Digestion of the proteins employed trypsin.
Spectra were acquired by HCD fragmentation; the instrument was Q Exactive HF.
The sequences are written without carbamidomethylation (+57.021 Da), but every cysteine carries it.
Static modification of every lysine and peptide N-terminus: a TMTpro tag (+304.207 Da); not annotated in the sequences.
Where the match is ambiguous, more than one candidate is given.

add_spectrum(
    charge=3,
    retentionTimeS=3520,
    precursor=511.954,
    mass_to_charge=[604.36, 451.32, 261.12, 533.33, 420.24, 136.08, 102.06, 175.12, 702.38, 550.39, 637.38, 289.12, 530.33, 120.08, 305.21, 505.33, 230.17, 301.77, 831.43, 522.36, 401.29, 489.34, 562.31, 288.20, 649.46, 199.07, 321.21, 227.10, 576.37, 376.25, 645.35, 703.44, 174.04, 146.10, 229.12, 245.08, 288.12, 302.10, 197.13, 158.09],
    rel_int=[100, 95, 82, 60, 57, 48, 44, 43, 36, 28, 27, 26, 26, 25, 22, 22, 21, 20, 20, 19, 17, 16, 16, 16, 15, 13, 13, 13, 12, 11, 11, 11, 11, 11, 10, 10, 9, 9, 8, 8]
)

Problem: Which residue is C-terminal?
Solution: Arginine [R].

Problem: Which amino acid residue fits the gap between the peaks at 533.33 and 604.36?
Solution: Gap: 71.03 | Match: alanine (A) | Residue mass: 71.04

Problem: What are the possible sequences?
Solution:
* DLAVEGN[+0.9840]EIIR (confident, 99%)

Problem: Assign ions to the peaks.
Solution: 604.36: b3; 533.33: b2; 420.24: b1; 102.06: imm E; 175.12: y1; 702.38: y6; 530.33: y4; 305.21: tag ion; 505.33: a2; 401.29: y3; 288.20: y2; 576.37: a3; 645.35: y5; 703.44: b4; 229.12: int(VE); 245.08: int(N[+0.9840]E); 302.10: int(EGN[+0.9840]); 158.09: y1-NH3

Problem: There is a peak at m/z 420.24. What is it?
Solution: The signal at m/z 420.24 corresponds to b1, namely the first residue (D), charge 1+.

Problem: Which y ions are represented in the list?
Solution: y1, y2, y3, y4, y5 and y6.

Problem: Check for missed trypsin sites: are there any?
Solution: Missed sites: 0.

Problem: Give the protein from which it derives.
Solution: Ribulose bisphosphate carboxylase large chain (rbcL, O03042), residues 436 to 446.